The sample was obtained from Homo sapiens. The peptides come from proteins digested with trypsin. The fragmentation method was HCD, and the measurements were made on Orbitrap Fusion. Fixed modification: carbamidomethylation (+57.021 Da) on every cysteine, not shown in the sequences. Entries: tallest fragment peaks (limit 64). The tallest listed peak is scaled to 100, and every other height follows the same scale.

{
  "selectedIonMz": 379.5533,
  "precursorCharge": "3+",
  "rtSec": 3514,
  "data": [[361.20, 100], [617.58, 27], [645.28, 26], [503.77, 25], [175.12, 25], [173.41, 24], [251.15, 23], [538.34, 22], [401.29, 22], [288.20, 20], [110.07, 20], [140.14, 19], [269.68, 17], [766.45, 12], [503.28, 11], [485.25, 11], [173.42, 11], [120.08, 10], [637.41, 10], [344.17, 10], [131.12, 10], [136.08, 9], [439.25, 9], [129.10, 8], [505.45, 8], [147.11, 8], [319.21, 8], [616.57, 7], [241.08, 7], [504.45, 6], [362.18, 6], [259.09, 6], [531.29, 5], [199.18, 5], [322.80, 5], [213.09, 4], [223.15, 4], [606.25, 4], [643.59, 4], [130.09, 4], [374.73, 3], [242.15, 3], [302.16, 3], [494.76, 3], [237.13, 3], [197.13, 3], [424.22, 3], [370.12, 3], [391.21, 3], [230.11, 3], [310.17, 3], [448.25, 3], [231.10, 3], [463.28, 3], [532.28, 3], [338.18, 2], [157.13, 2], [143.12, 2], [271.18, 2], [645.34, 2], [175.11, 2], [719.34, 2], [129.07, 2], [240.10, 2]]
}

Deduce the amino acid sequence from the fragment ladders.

For the precursor at m/z 379.5533 in charge state 3+, the neutral mass is 1135.638 Da.

From a start of water plus a proton (19.018), the y ions read from the C-terminal end:
y1 175.12: +156.10 = R
y2 288.20: +113.08 = L/I
y3 401.29: +113.09 = L/I
y4 538.34: +137.05 = H
y5 637.41: +99.07 = V
y6 766.45: +129.04 = E
Last y -> MH+ (whole peptide): 370.20 = a gap, not read here

That gives [370.20]EVHLLR; these steps do not settle the rest. L is written for L/I.

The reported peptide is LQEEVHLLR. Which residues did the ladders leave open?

The gap of 370.20 is LQE, calculated 370.185.
The peptide's calculated mass is 1135.635 Da.

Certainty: high
Assigned peaks: 175.12 y1+, 288.20 y2+, 401.29 y3+, 538.34 y4+, 269.68 y4++, 637.41 y5+, 319.21 y5++, 766.45 y6+, 448.25 y7++, 242.15 b2+, 271.18 y2-NH3+, 374.73 y6-H2O++, 439.25 y7-H2O++, 503.28 y8-H2O++, 503.77 y8-NH3++, 719.34 b6-NH3+, 110.07 imm H